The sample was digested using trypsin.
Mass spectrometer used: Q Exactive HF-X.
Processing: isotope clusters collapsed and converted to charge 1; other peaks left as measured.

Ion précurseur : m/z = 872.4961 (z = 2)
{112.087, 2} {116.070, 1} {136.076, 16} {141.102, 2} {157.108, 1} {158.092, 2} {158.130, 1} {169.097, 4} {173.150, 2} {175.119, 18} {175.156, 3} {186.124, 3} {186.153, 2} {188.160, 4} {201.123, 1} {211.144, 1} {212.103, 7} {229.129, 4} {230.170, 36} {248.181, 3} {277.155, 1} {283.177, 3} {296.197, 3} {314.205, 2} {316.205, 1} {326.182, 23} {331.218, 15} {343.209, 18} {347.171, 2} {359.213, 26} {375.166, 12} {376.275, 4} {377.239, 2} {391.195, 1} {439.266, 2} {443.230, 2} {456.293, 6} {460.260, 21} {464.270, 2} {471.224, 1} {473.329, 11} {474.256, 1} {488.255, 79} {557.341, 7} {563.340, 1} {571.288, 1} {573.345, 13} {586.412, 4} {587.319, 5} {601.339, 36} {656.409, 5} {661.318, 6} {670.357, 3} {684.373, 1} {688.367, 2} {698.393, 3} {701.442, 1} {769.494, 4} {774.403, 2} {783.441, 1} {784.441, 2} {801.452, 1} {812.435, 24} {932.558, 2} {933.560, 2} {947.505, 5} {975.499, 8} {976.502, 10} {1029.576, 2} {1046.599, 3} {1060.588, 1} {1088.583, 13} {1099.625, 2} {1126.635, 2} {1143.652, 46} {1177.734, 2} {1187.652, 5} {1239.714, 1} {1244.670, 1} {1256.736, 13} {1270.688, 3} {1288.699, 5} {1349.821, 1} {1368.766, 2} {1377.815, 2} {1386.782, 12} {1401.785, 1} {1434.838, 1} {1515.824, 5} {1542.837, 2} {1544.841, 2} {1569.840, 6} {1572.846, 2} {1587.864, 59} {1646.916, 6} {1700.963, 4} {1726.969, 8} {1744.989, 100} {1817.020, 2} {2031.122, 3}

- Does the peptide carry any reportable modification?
  Yes, the following: a TMT 6/10/11-plex tag on the N-terminus.

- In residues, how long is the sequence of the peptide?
  13 residues long.

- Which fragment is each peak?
  y1 +R 175.119
y3 +PA 343.209
y4 +L 456.293
y5 +T 557.341
y6 +V 656.409
y7 +L 769.494
y8 +Y 932.558
y9 +N 1046.599
y10 +P 1143.652
y11 +L 1256.736
b1 +[+229.1629]-E 359.213
b2 +E 488.255
b3 +L 601.339
b4 +P 698.393
b5 +N 812.435
b6 +Y 975.499
b7 +L 1088.583
b8 +V 1187.652
b9 +T 1288.699
b10 +L 1401.785
y1-H2O 157.108
y1-NH3 158.092
y2-NH3 229.129
y3-NH3 326.182
y4-NH3 439.266
y9-NH3 1029.576
y10-NH3 1126.635
y11-NH3 1239.714
b9-H2O 1270.688
a1 331.218
a2 460.260
a3 573.345
a5 784.441
a6 947.505
a7 1060.588
int PA-CO 141.102
int PA 169.097
int VT 201.123
int LP 211.144
int PN 212.103
int YL 277.155
int LVT-H2O 296.197
int LVT 314.205
int PNY 375.166
int NYL 391.195
int PNYLV 587.319
int PNYLVT 688.367
immonium R-NH3 112.087
immonium Y 136.076
whole tag 230.170
b6 M+1 976.502

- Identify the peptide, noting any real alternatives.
  [+229.1629]-EELPNYLVTLPAR
Conf.: 99%